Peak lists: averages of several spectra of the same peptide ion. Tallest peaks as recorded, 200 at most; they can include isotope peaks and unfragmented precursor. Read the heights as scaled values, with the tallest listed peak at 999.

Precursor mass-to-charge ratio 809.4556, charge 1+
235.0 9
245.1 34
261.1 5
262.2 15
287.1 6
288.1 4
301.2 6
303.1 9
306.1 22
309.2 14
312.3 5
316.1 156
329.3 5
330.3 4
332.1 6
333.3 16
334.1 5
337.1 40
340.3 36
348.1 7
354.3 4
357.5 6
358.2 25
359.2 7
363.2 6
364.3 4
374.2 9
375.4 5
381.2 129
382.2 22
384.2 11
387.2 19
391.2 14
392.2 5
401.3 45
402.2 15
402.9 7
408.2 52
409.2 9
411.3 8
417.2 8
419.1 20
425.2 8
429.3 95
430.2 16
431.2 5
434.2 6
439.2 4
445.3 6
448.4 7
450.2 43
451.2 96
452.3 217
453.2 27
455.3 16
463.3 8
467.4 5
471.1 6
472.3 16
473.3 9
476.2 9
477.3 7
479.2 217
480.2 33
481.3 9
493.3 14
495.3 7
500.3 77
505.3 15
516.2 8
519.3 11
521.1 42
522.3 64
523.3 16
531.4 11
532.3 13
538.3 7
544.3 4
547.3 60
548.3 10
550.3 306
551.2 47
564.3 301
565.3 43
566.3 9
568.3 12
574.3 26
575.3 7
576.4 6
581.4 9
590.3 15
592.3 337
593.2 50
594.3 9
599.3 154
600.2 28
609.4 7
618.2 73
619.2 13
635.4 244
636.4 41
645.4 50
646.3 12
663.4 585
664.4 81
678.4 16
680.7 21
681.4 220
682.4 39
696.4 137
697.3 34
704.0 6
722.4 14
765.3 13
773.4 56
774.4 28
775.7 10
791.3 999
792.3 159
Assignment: LPFAYAK
P(correct): 99%
Modified residues: none | Molecular formula: C41H60N8O9 | Organism: Escherichia coli | Stretches of unproven order: none
Peak identities: 381.2 y3 | 382.2 y3 isotope | 429.3 b4 | 430.2 b4 isotope | 452.3 y4 | 453.2 y4 isotope | 564.3 a5 | 574.3 b5-H2O | 575.3 b5-H2O isotope | 592.3 b5 | 593.2 b5 isotope | 599.3 y5 | 600.2 y5 isotope | 635.4 a6 | 645.4 b6-H2O | 646.3 b6-H2O isotope | 663.4 b6 | 664.4 b6 isotope | 696.4 y6 | 697.3 y6 isotope

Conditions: Sample origin: Escherichia coli. Fragmented by CID. Fragments were measured at unit resolution, so match them within 0.5 m/z.